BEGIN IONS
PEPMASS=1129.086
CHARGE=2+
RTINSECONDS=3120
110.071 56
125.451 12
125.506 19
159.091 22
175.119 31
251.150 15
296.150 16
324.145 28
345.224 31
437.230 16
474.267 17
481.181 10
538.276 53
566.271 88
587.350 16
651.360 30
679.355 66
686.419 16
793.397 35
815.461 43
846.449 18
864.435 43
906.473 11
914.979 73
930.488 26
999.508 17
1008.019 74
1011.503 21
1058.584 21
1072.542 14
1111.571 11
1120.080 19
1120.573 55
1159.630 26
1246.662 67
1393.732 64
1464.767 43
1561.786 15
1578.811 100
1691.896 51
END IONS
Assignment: IEWHLNAFSTKDEVIEAVR
Est. probability: 99%
Elemental formula: C102H157N27O31
Calculated monoisotopic mass: 2256.1539 Da
Intensity explained: 96%
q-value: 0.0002
From protein: Collagen alpha-1(XIV) chain (COL14A1, Q05707)
Taxon: Homo sapiens
Measured neutral mass: 2256.157 Da
Stretches of unproven order: A17-V18
Ion assignments:
ion	m/z
y(1) +R	175.119
y(3) +AV	345.224
y(4) +E	474.267
y(5) +I	587.350
y(6) +V	686.419
y(7) +E	815.461
y(8) +D	930.488
y(9) +K	1058.584
y(10) +T	1159.630
y(11) +S	1246.662
y(12) +F	1393.732
y(13) +A	1464.767
y(14) +N	1578.811
y(15) +L	1691.896
y(15)(2+)	846.449
y(16)(2+) +H	914.979
y(17)(2+) +W	1008.019
y(18)(2+) +E	1072.542
b(4)	566.271
b(5) +L	679.355
b(6) +N	793.397
b(7) +A	864.435
b(8) +F	1011.503
y(14)-17	1561.786
y(16)-17(2+)	906.473
y(17)-17(2+)	999.508
a(4)	538.276
a(5)	651.360
parent-18(2+)	1120.080
parent-17(2+)	1120.573
int. HL	251.150
int. WH-28	296.150
int. WH	324.145
int. WHL	437.230
imm(H)	110.071
imm(W)	159.091

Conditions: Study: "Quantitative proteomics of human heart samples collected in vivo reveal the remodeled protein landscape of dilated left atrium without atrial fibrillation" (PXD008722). The origin of the sample is Homo sapiens. Experimental condition: material: right atrium biopsy; clinical group: mitral valve regurgitation; fraction: 1. The protease here was trypsin. Which instrument and fragmentation? Q Exactive and HCD.